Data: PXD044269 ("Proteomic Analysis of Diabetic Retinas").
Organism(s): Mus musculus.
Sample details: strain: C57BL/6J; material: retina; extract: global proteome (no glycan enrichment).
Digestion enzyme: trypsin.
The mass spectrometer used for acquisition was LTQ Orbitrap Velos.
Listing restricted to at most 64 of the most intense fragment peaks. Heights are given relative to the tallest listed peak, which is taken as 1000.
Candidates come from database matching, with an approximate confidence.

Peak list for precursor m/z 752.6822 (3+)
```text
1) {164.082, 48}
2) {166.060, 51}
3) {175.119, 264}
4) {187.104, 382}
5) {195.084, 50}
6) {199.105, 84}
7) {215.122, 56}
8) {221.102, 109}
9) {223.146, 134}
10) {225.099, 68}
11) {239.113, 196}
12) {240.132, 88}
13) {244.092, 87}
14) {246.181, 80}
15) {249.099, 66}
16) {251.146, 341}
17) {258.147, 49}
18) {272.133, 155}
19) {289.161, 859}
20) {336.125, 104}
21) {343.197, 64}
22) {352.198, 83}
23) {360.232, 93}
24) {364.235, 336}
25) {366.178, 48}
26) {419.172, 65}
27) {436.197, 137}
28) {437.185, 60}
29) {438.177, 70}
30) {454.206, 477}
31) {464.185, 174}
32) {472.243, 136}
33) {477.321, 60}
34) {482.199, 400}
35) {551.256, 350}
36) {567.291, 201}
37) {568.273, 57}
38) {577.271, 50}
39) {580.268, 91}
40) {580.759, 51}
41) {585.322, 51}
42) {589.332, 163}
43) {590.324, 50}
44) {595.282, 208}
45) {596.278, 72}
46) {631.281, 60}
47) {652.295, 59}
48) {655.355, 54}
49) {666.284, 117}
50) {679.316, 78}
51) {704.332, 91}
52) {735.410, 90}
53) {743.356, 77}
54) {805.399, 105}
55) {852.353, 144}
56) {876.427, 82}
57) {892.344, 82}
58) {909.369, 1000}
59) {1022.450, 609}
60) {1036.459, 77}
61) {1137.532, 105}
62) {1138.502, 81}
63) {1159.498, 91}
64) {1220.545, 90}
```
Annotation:
187.104,a2
246.181,y2
343.197,b3
366.178,b6-NH3²⁺
472.243,b4
551.256,b9-H2O²⁺
585.322,b5
589.332,y5
805.399,y7
876.427,y8
1036.459,y9
1137.532,y10
1220.545,b10
Sequence: DVKEIYSHM[Oxidation]TC[Carbamidomethyl]ATDTQNVK [high, 99%]
Modifications: oxidation on M9 and carbamidomethylation on C11; Formula: C93H150N26O35S2; Calculated mass: 2255.0198 Da; Precursor error: +2.2 ppm; Bond coverage: 9 of 18